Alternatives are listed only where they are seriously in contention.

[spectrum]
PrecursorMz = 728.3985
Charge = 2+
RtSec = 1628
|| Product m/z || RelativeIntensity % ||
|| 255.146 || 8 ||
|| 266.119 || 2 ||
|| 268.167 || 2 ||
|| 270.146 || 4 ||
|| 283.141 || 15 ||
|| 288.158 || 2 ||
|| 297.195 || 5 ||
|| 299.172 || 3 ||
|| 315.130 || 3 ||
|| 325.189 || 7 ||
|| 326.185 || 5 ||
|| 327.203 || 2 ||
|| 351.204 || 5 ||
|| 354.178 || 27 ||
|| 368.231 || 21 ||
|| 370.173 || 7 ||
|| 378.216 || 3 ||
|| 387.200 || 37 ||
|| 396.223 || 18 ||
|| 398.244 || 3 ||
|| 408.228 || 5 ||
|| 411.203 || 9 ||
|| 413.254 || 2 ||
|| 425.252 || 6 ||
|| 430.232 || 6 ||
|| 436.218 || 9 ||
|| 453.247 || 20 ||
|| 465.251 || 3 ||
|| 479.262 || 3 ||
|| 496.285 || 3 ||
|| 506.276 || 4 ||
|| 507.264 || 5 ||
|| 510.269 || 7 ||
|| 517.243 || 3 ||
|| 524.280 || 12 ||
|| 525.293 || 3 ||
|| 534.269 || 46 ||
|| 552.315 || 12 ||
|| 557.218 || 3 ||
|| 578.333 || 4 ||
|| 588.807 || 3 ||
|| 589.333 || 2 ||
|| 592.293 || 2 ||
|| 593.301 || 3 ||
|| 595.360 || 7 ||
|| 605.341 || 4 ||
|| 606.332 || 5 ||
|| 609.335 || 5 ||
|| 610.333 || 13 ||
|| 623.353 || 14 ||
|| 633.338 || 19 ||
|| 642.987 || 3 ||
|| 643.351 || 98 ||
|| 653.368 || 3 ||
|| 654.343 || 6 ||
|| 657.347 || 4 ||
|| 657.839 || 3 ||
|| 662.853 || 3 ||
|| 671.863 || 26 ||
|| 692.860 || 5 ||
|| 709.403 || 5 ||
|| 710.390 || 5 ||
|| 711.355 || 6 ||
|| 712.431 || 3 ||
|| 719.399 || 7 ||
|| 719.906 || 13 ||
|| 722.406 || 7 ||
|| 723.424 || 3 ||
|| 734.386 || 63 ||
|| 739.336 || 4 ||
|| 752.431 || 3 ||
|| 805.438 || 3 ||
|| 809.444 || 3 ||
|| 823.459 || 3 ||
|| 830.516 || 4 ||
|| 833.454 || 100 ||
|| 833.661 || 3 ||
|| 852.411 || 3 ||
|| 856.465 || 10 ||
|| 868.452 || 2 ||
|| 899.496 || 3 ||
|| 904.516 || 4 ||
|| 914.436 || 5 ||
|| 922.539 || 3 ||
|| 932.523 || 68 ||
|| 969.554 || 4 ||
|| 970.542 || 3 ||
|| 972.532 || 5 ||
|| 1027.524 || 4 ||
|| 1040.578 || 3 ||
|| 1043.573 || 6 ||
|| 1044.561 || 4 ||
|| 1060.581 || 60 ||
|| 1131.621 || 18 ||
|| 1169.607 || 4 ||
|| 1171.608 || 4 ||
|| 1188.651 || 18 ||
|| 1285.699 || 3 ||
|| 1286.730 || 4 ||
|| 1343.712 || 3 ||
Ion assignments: 387.200 y(3), 534.269 y(4), 633.338 y(5), 734.386 y(6), 833.454 y(7), 932.523 y(8), 1060.581 y(9), 1131.621 y(10), 1188.651 y(11), 1285.699 y(12), 643.351 y(12)^2+, 671.863 y(13)^2+, 268.167 b(3), 325.189 b(4), 396.223 b(5), 524.280 b(6), 623.353 b(7), 922.539 b(10), 370.173 y(3)-NH3, 517.243 y(4)-NH3, 408.228 y(7)-H2O^2+, 1171.608 y(11)-NH3, 662.853 y(13)-H2O^2+, 378.216 b(5)-H2O, 506.276 b(6)-H2O, 605.341 b(7)-H2O, 606.332 b(7)-NH3, 297.195 a(4), 368.231 a(5), 595.360 a(7), 719.399 p-H2O^2+, 283.141 int(GPGA), 299.172 int(AQV), 327.203 int(QVV), 354.178 int(PGAQ), 398.244 int(AQVV), 453.247 int(PGAQV), 552.315 int(PGAQVV)
Putative peptide: LGPGAQVVTVFPDR
Confidence: 99%
Runners-up: none
PTMs: none
Intensity explained: 73%
Bond coverage: 11 of 13
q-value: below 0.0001
Observed mass: 1454.782 Da
Residues whose order the peaks leave open: P12-R14

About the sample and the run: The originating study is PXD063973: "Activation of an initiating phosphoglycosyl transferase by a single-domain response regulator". The sample was obtained from Myxococcus xanthus DK 1622. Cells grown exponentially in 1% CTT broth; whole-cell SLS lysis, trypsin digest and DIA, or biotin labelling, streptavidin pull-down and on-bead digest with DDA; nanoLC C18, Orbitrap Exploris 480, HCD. Sample conditions: strain: DK1622 background; material: cells. Proteolysis: trypsin. Instrument used: Orbitrap Exploris 480. Fragmentation used: HCD.